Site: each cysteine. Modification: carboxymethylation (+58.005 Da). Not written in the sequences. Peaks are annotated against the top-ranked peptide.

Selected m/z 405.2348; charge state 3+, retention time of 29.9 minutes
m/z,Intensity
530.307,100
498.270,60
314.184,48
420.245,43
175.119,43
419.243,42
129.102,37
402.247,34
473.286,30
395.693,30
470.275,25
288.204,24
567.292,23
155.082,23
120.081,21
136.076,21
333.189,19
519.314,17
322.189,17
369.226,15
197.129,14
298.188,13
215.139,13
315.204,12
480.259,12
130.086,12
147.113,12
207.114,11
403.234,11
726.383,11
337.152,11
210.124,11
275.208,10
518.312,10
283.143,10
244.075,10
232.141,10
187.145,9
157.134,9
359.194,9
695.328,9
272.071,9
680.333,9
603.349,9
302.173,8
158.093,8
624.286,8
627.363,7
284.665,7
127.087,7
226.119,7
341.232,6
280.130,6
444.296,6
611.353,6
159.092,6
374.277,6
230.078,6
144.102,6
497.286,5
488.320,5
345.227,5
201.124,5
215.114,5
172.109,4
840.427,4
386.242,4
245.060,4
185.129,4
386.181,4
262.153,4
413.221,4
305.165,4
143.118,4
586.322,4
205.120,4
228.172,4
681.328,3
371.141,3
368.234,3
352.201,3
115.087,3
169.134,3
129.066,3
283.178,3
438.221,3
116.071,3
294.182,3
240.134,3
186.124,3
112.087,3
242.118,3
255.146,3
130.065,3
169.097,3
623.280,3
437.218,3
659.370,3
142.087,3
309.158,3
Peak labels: y1 147.11 | y2 275.21 | y3 374.28 | y4 488.32 | y5 603.35 | b1 142.09 | b2 298.19 | b3 369.23 | b4 498.27 | b5 611.35 | b6 726.38 | b7 840.43 | y1-18 129.10 | y1-17 130.09 | y5-17 586.32 | b3-17 352.20 | b4-18 480.26 | a3 341.23 | a4 470.28 | imm(R-17) 112.09
Best match: [Formyl]-LRAEIDNVKK
Assignment confidence: medium
Alternative assignments: none found
Observed mass: 1212.683 Da

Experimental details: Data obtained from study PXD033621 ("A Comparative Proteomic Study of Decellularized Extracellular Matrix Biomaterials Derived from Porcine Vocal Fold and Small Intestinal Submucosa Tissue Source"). The sample analysed here came from Sus scrofa. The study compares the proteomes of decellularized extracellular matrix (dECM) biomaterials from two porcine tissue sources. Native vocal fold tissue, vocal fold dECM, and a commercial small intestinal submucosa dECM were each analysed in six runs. Conditions of this sample: material: vocal fold; treatment: decellularized. The protein sample was treated with trypsin for digestion. Which instrument? Orbitrap Fusion.